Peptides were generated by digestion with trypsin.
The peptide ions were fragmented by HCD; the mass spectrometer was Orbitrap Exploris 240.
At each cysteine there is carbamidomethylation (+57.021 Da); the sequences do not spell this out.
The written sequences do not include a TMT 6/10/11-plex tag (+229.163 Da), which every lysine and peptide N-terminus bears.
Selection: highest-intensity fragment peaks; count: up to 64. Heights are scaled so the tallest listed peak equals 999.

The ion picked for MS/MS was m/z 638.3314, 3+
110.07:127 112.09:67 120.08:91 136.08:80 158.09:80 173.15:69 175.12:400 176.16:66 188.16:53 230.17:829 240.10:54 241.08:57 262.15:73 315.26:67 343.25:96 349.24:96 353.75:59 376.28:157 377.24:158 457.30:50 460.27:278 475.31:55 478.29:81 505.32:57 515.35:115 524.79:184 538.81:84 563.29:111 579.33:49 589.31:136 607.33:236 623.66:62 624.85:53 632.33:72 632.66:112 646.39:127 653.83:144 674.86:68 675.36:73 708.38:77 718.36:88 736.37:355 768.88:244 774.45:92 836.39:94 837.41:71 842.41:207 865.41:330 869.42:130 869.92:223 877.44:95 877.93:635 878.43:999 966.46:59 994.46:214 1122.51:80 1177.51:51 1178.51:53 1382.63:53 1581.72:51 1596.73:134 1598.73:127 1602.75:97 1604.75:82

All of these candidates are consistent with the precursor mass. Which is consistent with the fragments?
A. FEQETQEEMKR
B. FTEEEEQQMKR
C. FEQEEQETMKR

Candidate B. b and y ions with a match: 4 for A, 14 for B and 4 for C.

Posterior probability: 0.99
Peak identities:
- 175.12: y1
- 460.27: y5^2+
- 524.79: y6^2+
- 589.31: y7^2+
- 653.83: y8^2+
- 718.36: y9^2+
- 768.88: y10^2+
- 377.24: b1
- 478.29: b2
- 607.33: b3
- 736.37: b4
- 865.41: b5
- 994.46: b6
- 1122.51: b7
- 158.09: y1-17
- 515.35: y2-17
- 646.39: y3-17
- 774.45: y4-17
- 349.24: a1
- 579.33: a3
- 708.38: a4
- 966.46: a6
- 632.33: precursor-18^3+
- 632.66: precursor-17^3+
- 112.09: immonium R-17
- 120.08: immonium F
- 230.17: tag ion